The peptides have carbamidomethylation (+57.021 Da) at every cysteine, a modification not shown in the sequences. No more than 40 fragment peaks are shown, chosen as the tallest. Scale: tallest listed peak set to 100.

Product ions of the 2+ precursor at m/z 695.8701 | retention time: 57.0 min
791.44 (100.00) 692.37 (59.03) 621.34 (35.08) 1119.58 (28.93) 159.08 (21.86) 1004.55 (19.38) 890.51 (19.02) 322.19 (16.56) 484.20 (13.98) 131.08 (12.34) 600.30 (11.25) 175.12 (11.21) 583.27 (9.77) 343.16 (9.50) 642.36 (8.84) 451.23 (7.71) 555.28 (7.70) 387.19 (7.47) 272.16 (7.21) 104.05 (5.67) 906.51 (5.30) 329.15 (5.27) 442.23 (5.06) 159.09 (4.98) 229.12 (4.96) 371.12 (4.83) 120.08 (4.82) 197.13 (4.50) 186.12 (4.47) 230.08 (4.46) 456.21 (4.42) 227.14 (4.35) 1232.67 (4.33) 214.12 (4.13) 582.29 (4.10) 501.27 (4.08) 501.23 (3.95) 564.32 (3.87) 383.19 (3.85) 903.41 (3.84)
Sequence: SALDNVVAGLEFR
How sure: 99%
Theoretical neutral mass: 1389.7252 Da | Error: +0.3 ppm | Intensity explained: 88% | Backbone bonds with an ion: 11 of 12 | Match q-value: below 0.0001 | Protein: ABC transporter ATP-binding protein (H16_A2382, Q0K944) | Organism: Cupriavidus necator | Precursor neutral mass: 1389.726 Da
Annotation:
120.08  F immonium
131.08  a2
159.08  b2
175.12  y1
186.12  internal NV-CO
214.12  internal NV
229.12  internal LD
230.08  internal DN
272.16  b3
322.19  y2
329.15  internal DNV
343.16  internal LDN
387.19  b4
442.23  internal LDNV
451.23  y3
484.20  b5-NH3
501.23  b5
564.32  y4
582.29  b6-H2O
583.27  b6-NH3
600.30  b6
621.34  y5
692.37  y6
791.44  y7
890.51  y8
1004.55  y9
1119.58  y10
1232.67  y11

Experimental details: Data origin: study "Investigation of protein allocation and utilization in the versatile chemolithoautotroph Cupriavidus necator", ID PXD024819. The sample material stems from Cupriavidus necator H16. Sample conditions: strain: H16 (DSM 428); genome: GCA_000009285.2; material: whole cells; setting: chemostat steady state; medium: minimal medium, ammonium limitation (fructose carbon source); dilution rate: 0.20 per hour. The proteins underwent trypsin digestion. Acquired on Q Exactive HF with HCD.